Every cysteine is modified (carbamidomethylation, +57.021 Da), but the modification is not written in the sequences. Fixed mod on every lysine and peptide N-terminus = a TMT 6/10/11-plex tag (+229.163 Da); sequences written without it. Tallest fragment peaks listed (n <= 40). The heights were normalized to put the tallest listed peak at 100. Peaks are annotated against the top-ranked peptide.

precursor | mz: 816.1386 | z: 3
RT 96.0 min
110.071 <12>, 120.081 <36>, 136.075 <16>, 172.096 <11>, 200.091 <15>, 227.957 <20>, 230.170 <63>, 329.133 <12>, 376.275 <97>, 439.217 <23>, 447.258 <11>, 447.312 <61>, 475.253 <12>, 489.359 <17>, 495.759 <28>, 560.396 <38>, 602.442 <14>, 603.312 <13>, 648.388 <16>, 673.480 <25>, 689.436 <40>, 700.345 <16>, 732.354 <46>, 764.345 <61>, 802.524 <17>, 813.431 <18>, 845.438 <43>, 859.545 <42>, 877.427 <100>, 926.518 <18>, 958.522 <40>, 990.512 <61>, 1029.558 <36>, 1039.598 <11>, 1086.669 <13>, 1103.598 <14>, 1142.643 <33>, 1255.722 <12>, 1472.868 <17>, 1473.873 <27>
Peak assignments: 376.28 y1, 447.31 y2, 560.40 y3, 689.44 y4, 802.52 y5, 859.55 y6, 1086.67 y9, 764.35 b5, 877.43 b6, 990.51 b7, 1103.60 b8, 700.35 b5-CH4SO, 813.43 b6-CH4SO, 926.52 b7-CH4SO, 1039.60 b8-CH4SO, 230.17 whole tag
Top hit: M(ox)ANSDILLSGLGGLGLEIAK, 99%
Modified residues: oxidation on M1
Monoisotopic mass: 2445.3918 Da
Precursor error: +0.9 ppm
Explained intensity: 56%
Cleavages seen: 11 of 19
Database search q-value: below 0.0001
Protein's organism: Drosophila melanogaster

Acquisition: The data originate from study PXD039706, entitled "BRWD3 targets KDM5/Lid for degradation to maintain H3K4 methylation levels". The material is from Drosophila melanogaster. Conditions of this sample: material: embryos; time: 18-24 h after egg laying; extract: anti-HA immunoprecipitation; mixed conditions: BRWD3-HA IP and Oregon-R control IP, 3 replicates each. Proteins were digested with trypsin. Mass spectrometer: Orbitrap Fusion. Fragmentation method: HCD.